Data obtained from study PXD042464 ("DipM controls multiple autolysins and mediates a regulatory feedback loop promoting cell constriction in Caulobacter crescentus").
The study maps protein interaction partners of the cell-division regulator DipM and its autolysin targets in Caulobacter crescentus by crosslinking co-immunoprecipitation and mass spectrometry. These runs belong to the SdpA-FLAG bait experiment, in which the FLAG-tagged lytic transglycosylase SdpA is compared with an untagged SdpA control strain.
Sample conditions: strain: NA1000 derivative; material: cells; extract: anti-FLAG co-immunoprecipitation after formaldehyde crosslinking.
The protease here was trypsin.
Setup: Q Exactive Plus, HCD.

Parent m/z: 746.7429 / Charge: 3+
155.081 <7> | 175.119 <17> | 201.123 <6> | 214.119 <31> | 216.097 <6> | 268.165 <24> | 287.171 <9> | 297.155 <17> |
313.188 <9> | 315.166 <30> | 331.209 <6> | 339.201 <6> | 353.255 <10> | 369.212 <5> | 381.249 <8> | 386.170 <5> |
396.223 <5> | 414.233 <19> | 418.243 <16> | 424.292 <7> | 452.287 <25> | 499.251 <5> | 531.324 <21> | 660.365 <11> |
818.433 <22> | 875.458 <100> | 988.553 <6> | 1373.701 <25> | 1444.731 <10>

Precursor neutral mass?
Evaluating 3 × (m/z − 1.00728) gives 2237.207 Da.

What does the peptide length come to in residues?
It has 24 residues.

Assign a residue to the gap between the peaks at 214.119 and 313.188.
A residue mass of 99.068, that of valine (V), matches the observed gap of 99.069.

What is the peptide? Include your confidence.
GGVVTPGLIAPSSNLGASEISGVR (0.99)

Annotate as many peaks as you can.
m/z 155.08: internal-PG
m/z 175.12: y1
m/z 201.12: internal-VT
m/z 214.12: b3
m/z 216.10: internal-GAS
m/z 268.17: internal-PGL
m/z 297.16: internal-SNL-H2O
m/z 313.19: b4
m/z 315.17: internal-SNL
m/z 331.21: y3
m/z 369.21: internal-TPGL
m/z 381.25: internal-PGLI
m/z 386.17: internal-PSSN
m/z 396.22: b5-H2O
m/z 414.23: b5
m/z 418.24: y4
m/z 452.29: internal-PGLIA
m/z 499.25: internal-PSSNL
m/z 531.32: y5
m/z 660.37: y6
m/z 818.43: y8
m/z 875.46: y9
m/z 988.55: y10
m/z 1373.70: y14
m/z 1444.73: y15

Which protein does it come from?
Imidazolonepropionase related amidohydrolase (CCNA_02051, A0A0H3C8U8), residues 70 to 93.

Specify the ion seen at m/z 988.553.
The ion y10 accounts for m/z 988.553: the last 10 residues (LGASEISGVR), charge 1+.

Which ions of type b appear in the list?
b3, b4 and b5.